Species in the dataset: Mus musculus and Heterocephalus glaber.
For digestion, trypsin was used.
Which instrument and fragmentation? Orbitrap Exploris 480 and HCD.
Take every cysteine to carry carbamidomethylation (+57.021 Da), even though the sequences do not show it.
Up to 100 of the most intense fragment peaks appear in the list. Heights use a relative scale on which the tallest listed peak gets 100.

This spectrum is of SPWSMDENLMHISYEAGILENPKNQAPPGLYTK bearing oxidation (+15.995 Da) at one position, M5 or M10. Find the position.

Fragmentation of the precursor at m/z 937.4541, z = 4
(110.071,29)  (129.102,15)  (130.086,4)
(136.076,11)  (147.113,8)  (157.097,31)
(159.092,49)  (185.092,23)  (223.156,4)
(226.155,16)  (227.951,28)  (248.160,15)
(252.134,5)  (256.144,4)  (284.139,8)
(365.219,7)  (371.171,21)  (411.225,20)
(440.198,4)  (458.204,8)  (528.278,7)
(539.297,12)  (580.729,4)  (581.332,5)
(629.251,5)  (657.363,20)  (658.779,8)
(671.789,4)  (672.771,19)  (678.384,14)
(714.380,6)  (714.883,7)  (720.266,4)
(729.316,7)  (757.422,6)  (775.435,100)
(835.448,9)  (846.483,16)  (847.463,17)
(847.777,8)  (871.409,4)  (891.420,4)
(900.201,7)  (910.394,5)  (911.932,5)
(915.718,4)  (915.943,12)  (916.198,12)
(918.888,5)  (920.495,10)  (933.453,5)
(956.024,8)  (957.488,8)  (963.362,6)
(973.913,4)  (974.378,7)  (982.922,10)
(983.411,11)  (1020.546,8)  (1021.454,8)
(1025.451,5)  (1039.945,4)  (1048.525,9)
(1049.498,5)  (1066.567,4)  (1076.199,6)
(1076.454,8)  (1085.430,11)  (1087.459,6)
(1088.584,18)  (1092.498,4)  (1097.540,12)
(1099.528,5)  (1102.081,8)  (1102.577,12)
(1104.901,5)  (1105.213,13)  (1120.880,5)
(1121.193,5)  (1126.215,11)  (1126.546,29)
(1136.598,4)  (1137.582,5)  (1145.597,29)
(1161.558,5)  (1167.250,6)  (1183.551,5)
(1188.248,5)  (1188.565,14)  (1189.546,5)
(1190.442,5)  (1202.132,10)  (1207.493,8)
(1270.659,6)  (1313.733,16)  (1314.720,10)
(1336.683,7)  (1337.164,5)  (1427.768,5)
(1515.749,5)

For b6 at 720.266, b8 at 963.362 and b9 at 1076.454, M5 gives a match and placement on M10 gives none. Position of the modification: M5. Written out: SPWSM(ox)DENLMHISYEAGILENPKNQAPPGLYTK.

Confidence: 98%
Ion assignments:
- y7, 775.435
- imm(W), 159.092
- a2, 157.097
- y30^3 13C, 1126.546
- imm(H), 110.071
- y21^2, 1145.597
- b2, 185.092
- b3, 371.171
- y12^2, 657.363
- y3, 411.225
- b11^2, 672.771
- y10, 1088.584
- y8, 846.483
- int(PK), 226.155
- y12, 1313.733
- y2, 248.160
- y1-H2O, 129.102
- y6, 678.384
- y20^2 13C, 1102.577
- int(PKNQA), 539.297
- imm(Y), 136.076
- y30^3, 1126.215
- y22^2, 1202.132
- b17^2, 982.922
- y17^2, 920.495
- y15^2, 835.448
- int(PW), 284.139
- y1, 147.113
- y20^2, 1102.081
- y18^2, 956.024
- b10, 1207.493
- y9-NH3, 957.488
- b9, 1076.454
- b4, 458.204
- y19^2, 1020.546
- b12^2, 729.316
- int(PPGL), 365.219
- y13^2 13C, 714.883
- y23^2, 1270.659
- y13^2, 714.380
- y7-H2O, 757.422
- b8, 963.362
- b15^2, 918.888
- y13, 1427.768
- b10-NH3, 1190.442
- y5, 581.332
- int(PPG), 252.134
- y31^3, 1188.248
- b4-H2O, 440.198
- b6, 720.266
- int(PW-CO), 256.144
- y1-NH3, 130.086
- y21-H2O^2, 1136.598
- b17-H2O^2, 973.913